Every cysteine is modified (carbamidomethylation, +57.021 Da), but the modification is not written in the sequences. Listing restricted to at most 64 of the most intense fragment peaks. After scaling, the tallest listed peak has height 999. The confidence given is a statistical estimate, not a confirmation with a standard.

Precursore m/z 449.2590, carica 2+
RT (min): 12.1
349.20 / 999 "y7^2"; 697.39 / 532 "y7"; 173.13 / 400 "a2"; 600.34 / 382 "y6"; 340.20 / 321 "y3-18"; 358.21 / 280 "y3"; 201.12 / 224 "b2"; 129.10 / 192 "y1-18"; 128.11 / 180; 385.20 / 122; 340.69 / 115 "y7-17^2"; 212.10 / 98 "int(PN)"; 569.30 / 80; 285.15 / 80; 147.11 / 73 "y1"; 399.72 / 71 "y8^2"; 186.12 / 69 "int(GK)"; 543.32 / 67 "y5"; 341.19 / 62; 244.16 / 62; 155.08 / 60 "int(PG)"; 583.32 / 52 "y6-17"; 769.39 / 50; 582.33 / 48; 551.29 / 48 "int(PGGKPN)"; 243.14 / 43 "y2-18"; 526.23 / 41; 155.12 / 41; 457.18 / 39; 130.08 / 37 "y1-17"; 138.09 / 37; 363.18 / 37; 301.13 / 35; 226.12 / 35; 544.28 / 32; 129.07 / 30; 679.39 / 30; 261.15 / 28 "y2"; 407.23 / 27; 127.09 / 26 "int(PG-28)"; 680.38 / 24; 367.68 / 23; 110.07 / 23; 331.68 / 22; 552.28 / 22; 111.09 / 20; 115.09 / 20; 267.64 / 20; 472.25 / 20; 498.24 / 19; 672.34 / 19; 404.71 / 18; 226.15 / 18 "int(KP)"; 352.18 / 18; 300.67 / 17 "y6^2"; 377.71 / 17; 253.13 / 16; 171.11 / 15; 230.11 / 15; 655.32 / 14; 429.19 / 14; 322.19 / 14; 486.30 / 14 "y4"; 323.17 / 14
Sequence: VTPGGKPNK (confidence 99%)
Elemental formula: C39H68N12O12; Mass error: -5.0 ppm; Bonds covered: 8 of 8; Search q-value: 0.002

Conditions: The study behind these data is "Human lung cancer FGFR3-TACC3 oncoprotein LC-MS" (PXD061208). Source species: Homo sapiens. Conditions of this sample: strain: A549; material: cell lysate immunoprecipitate; extract: anti-FLAG immunoprecipitation. Proteolysis was carried out with trypsin. Instrument used: Orbitrap Exploris 480. Fragmentation used: HCD.